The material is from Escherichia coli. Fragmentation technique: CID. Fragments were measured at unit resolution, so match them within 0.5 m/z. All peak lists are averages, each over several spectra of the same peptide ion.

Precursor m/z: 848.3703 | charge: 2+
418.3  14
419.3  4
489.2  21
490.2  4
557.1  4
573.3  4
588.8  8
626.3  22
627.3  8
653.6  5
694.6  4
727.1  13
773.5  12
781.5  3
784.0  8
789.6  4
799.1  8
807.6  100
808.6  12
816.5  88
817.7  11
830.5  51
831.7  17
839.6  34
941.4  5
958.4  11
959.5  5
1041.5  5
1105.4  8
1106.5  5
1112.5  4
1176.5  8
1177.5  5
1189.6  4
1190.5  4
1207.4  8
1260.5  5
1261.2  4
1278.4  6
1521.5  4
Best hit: ENFEAM[+15.9949]QGFHAGWR
How sure: 99%
PTMs: oxidation on M6; Formula: C75H102N22O22S; Calculated monoisotopic mass: 1694.7260 Da; Explained intensity: 49%; Cleavages seen: 11 of 13; Protein's organism: Escherichia coli; Order not shown by the fragments: F3-E4, G12-W13
Identified fragments: 418.3 = y_3, 419.3 = y_3 M+1, 489.2 = y_4, 490.2 = y_4 M+1, 573.3 = b_5-H2O, 588.8 = y_10^2+, 626.3 = y_5, 627.3 = y_5 M+1, 727.1 = y_12^2+, 773.5 = y_6, 784.0 = y_13^2+, 830.5 = y_7, 839.6 = p-H2O^2+, 941.4 = y_8-NH3, 958.4 = y_8, 959.5 = y_8 M+1, 1105.4 = y_9, 1106.5 = y_9 M+1, 1176.5 = y_10, 1177.5 = y_10 M+1, 1207.4 = b_10, 1260.5 = b_11-H2O, 1278.4 = b_11, 1521.5 = b_13